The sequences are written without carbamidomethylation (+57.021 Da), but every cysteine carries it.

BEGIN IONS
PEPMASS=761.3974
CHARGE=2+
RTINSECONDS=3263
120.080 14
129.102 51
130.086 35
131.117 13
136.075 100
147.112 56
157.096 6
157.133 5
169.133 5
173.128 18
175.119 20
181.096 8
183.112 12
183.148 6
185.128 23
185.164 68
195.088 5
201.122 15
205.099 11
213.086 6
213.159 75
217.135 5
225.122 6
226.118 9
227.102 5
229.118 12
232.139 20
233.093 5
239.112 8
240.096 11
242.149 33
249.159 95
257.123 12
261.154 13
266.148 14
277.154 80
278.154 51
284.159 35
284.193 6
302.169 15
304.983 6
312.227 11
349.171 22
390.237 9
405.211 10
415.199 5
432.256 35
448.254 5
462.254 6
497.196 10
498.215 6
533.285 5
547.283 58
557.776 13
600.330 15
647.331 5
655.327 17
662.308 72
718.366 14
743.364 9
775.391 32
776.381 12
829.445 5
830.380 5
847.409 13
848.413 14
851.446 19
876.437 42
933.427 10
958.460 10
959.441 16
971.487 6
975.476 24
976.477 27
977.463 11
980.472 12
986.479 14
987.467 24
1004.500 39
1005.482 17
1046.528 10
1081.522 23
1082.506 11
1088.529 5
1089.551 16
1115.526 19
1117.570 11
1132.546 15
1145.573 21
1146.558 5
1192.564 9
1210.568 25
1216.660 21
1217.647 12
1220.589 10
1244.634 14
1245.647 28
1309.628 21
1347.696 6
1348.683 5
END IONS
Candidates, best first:
* VLVETEGPAGVAVMK and a sodium ion in place of a proton (+21.982 Da), position not fixed by the fragments (very likely, 90%)
Fragment assignments:
129.102	y1-H2O+
130.086	y1-NH3+
147.112	y1+
185.164	a2+
213.159	b2+
226.118	int. GPA
278.154	y2+
312.227	b3+
448.254	y4+
655.327	y13++
829.445	y9+
847.409	b8+
848.413	b8+ iso1
975.476	b10+
976.477	b10+ iso1
980.472	y10+
1081.522	y11+
1145.573	b12+
1192.564	y12-H2O+
1210.568	y12+
1244.634	b13+
1309.628	y13+

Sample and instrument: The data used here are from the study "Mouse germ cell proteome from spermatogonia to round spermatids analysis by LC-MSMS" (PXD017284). Sampled organism(s): Mus musculus. Sample details: material: male germ cells; fraction: fraction 2. Enzymatic digestion was performed using trypsin. These are HCD spectra acquired on Q Exactive HF.